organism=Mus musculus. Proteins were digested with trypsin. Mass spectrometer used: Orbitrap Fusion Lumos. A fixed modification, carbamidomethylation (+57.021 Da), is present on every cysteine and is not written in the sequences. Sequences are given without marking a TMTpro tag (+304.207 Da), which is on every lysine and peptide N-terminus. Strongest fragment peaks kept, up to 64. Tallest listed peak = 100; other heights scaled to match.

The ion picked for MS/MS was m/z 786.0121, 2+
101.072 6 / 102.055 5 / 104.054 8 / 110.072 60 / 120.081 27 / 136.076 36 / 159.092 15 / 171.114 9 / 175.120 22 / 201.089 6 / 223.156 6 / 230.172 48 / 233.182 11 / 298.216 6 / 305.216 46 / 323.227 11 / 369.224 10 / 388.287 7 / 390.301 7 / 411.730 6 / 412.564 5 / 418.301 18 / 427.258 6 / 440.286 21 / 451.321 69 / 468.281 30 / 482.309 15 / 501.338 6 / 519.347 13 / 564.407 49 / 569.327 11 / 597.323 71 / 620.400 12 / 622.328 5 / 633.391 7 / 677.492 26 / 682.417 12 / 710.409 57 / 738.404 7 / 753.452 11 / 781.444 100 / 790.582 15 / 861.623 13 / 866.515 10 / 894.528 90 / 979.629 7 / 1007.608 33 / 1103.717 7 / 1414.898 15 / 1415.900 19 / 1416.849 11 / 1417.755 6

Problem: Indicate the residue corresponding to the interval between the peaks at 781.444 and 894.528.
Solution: Subtraction gives 113.084, which matches the residue mass of leucine or isoleucine (L/I) (113.084).

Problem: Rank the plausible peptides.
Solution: YELALILK
Confidence in the match: confident
Not ruled out: none in contention

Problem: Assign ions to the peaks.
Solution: 781.444 [b4] | 894.528 [b5] | 597.323 [b2] | 451.321 [y1] | 710.409 [b3] | 564.407 [y2] | 305.216 [intact tag] | 136.076 [immonium Y] | 1007.608 [b6] | 468.281 [b1] | 677.492 [y3] | 440.286 [a1] | 790.582 [y4] | 861.623 [y5] | 682.417 [a3] | 569.327 [a2] | 753.452 [a4] | 298.216 [int. LAL] | 427.258 [int. ELAL] | 102.055 [immonium E]

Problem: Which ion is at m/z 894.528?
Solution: The m/z 894.528 peak is b5, meaning the first 5 residues (YELAL), charge 1+.